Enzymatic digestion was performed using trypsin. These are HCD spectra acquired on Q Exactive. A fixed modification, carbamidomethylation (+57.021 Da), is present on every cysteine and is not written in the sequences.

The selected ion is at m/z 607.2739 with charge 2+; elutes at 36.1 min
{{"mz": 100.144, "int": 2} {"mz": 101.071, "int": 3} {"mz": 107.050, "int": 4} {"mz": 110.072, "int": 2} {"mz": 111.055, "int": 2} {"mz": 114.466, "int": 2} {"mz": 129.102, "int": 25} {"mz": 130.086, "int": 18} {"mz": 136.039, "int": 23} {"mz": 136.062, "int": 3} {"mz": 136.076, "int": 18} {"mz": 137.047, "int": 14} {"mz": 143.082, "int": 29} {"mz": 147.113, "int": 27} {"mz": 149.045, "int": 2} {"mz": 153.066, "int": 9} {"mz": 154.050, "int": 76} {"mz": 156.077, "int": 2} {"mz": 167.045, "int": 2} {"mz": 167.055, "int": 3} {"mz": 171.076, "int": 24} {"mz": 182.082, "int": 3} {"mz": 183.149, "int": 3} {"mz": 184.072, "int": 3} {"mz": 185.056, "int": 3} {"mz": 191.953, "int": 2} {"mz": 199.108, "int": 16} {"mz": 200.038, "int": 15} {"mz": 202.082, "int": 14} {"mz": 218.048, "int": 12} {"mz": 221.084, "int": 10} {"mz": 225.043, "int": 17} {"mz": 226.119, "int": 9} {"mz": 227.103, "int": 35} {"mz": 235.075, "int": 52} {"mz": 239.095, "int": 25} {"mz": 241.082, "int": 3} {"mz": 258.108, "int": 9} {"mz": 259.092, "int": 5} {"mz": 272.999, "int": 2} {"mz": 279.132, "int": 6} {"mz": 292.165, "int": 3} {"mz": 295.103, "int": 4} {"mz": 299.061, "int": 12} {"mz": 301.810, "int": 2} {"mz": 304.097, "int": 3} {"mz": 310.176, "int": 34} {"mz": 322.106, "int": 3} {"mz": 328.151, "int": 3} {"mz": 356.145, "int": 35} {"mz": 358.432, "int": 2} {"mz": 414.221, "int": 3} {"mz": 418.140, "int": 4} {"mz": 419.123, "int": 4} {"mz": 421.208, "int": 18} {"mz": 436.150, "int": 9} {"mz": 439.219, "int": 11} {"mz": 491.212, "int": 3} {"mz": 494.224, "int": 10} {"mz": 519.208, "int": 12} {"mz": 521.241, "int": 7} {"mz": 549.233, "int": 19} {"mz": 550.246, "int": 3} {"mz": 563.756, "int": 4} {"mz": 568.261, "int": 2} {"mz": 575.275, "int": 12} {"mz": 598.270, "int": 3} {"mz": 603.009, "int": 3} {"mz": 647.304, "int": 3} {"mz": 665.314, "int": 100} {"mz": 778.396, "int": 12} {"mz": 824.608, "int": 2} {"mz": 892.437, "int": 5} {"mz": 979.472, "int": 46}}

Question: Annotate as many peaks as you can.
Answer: 129.102 -> y(1)-H2O, 130.086 -> y(1)-NH3, 136.076 -> Imm-Y, 147.113 -> y(1), 171.076 -> b(2)-CH4SO, 184.072 -> int(SN-H2O), 199.108 -> int(PE-CO), 202.082 -> int(SN), 227.103 -> int(PE), 235.075 -> b(2), 241.082 -> int(EE-H2O), 258.108 -> b(3)-CH4SO, 259.092 -> int(EE), 292.165 -> y(2)-H2O, 304.097 -> b(3)-H2O, 310.176 -> y(2), 322.106 -> b(3), 356.145 -> int(PEE), 418.140 -> b(4)-H2O, 419.123 -> b(4)-NH3, 421.208 -> y(3)-H2O, 436.150 -> b(4), 439.219 -> y(3), 519.208 -> int(PEEY), 521.241 -> a(5), 549.233 -> b(5), 550.246 -> y(4)-H2O, 563.756 -> y(9)++, 568.261 -> y(4), 575.275 -> precursor-CH4SO++, 598.270 -> precursor-H2O++, 647.304 -> y(5)-H2O, 665.314 -> y(5), 778.396 -> y(6), 892.437 -> y(7), 979.472 -> y(8)

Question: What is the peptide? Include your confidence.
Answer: SM(ox)SNIPEEYK
Confidence: almost certain